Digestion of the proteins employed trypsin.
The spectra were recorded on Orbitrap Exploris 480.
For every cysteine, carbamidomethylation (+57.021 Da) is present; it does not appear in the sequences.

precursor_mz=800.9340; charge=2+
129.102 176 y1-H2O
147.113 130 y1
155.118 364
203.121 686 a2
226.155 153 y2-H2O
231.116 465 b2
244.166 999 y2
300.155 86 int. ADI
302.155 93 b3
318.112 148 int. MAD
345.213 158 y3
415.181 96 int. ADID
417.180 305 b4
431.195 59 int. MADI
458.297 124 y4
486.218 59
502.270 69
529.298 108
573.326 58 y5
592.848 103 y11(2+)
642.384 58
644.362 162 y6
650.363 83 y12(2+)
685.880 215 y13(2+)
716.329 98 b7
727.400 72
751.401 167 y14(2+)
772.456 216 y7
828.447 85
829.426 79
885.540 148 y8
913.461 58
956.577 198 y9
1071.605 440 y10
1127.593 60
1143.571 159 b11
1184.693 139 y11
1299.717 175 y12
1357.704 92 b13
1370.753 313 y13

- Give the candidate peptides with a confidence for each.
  {"VMADIDALKADITPK": "99%"}